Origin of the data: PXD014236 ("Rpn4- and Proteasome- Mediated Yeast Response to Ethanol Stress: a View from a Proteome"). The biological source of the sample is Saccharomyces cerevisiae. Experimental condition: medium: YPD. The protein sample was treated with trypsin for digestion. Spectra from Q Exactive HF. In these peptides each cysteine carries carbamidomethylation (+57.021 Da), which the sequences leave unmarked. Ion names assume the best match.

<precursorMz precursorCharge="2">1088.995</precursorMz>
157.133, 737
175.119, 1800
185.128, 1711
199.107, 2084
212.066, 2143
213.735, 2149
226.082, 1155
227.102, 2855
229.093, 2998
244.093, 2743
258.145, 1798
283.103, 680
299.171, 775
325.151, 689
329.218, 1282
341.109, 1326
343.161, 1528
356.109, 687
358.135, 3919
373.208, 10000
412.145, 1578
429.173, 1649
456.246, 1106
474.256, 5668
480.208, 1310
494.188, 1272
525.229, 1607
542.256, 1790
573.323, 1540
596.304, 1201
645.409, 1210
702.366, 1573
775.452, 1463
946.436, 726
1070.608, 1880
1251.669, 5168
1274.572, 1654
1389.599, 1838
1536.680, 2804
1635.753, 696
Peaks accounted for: a2 (157.133); b2 (185.128); int TP (199.107); int NE-18 (226.082); int PE (227.102); int NN (229.093); int NE (244.093); y2-18 (258.145); b3 (299.171); int NEV-18 (325.151); int NEV (343.161); int NNE (358.135); y3 (373.208); int ANNE (429.173); y4-18 (456.246); y4 (474.256); b5-17 (525.229); b5 (542.256); y5 (573.323); y6 (702.366); y8 (946.436); y11 (1274.572); y12 (1389.599); y13 (1536.680)
Ranked matches:
#1 IANNEVFDAEQEDEVTPEK [near certain]
Modifications: none
Chemical formula: C92H141N23O38
Monoisotopic mass: 2175.9808 Da
Share of listed intensity explained: 68%
Species: Saccharomyces cerevisiae
Neutral mass: 2175.975 Da
Residues the ladder does not order: I1-A2, N4-E5, A9-Q11, E12-D13, P17-K19